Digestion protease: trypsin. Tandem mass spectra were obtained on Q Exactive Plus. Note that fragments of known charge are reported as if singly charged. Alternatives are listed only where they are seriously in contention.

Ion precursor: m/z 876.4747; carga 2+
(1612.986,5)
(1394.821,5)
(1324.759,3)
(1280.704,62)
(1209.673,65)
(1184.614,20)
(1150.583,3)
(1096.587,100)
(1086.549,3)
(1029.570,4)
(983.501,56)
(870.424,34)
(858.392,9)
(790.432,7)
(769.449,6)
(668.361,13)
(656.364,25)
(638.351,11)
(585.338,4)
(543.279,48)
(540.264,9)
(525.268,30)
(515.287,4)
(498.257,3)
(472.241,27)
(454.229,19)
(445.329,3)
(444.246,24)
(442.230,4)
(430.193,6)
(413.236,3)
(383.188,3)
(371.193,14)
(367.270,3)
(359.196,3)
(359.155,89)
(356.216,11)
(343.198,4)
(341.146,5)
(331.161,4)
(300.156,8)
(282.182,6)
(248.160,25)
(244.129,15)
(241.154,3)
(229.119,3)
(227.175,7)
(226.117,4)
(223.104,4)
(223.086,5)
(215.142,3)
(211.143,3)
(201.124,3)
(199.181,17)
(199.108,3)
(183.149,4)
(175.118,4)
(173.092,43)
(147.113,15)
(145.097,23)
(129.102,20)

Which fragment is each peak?
147.113 (y_1), 248.160 (y_2), 540.264 (y_4), 668.361 (y_5), 870.424 (y_7), 983.501 (y_8), 1096.587 (y_9), 1209.673 (y_10), 1280.704 (y_11), 790.432 (y_14^2), 173.092 (b_2), 244.129 (b_3), 359.155 (b_4), 472.241 (b_5), 543.279 (b_6), 656.364 (b_7), 769.449 (b_8), 129.102 (y_1-18), 359.196 (y_3-18), 226.117 (b_3-18), 341.146 (b_4-18), 454.229 (b_5-18), 525.268 (b_6-18), 638.351 (b_7-18), 145.097 (a_2), 331.161 (a_4), 444.246 (a_5), 199.181 (internal II-28), 201.124 (internal LS), 227.175 (internal II), 229.119 (internal DI), 300.156 (internal ADI), 371.193 (internal AADI)

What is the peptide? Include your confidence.
TAADIAIILSDKYETK (99%)

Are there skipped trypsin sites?
1, namely after K12.

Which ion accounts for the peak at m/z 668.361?
The ion observed at m/z 668.361 is y_5. It represents the last 5 residues (KYETK), charge 1+.

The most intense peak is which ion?
m/z 1096.587 corresponds to y_9, i.e. the last 9 residues (ILSDKYETK), charge 1+.

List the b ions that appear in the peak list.
b2, b3, b4, b5, b6, b7 and b8.